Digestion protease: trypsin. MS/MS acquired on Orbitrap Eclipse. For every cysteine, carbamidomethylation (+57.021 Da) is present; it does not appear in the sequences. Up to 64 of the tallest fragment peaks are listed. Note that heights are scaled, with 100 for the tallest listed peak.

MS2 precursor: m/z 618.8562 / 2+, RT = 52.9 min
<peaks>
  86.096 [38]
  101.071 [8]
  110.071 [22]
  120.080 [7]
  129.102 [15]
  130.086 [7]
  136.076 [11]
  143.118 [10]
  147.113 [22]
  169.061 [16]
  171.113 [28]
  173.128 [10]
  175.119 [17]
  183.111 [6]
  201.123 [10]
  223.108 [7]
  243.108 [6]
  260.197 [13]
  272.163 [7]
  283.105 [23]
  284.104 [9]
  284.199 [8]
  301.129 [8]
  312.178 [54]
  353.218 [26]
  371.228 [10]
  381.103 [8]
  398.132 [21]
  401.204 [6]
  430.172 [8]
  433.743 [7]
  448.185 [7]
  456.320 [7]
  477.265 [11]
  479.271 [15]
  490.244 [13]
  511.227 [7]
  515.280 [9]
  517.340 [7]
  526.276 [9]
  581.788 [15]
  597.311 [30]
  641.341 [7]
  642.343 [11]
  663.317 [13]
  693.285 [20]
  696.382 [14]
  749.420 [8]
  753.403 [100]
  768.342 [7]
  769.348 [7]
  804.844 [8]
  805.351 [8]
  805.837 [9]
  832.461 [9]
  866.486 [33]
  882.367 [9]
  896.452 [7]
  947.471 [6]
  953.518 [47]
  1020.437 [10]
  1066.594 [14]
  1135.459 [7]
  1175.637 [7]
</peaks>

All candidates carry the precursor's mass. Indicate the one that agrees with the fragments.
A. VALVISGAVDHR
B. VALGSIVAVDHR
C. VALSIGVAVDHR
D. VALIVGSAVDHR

C, which is VALSIGVAVDHR. Matched ions (b and y): 9 for A, 10 for B, 14 for C and 9 for D.

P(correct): 0.99
Matched peaks:
mz,ion
753.403,y7
312.178,y2
953.518,y9
86.096,immonium L/I
866.486,y8
597.311,y5
171.113,b2
353.218,b4-H2O
110.071,immonium H
175.119,y1
1066.594,y10
696.382,y6
477.265,y9²⁺
173.128,internal LS-CO
143.118,a2
371.228,b4
201.123,internal LS
526.276,y4
284.199,b3
433.743,y8²⁺
272.163,internal ALS
183.111,internal LS-H2O